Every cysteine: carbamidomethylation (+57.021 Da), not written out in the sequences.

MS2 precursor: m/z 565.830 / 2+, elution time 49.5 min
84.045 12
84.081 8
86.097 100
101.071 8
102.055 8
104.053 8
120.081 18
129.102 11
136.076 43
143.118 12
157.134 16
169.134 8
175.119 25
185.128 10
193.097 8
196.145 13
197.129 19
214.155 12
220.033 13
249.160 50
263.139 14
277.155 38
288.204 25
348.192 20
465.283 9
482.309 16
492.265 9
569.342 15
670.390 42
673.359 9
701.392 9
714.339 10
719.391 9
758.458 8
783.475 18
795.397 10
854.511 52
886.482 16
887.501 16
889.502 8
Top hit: IYAITSPPIR - 99%
Monoisotopic mass: 1129.6495 Da | Intensity explained: 63% | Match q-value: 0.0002 | Protein: dihydropyrimidinase (CRMP, D3YE81) | Location: 303-312 | Observed mass: 1129.645 Da | Order not shown by the fragments: I1-Y2
Peak labels: {"86.10": "imm. L/I", "854.51": "y8+", "249.16": "a2+", "136.08": "imm. Y", "670.39": "y6+", "277.16": "b2+", "175.12": "y1+", "288.20": "y2+", "348.19": "b3+", "783.48": "y7+", "157.13": "internal AI-CO", "482.31": "y4+", "569.34": "y5+", "185.13": "internal AI", "465.28": "y4-NH3+"}

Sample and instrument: Sample species: Drosophila melanogaster. Recorded for this sample: material: flight muscle. Proteins were cut into peptides with trypsin. Mass spectrometer: Q Exactive HF. Fragmentation method: HCD.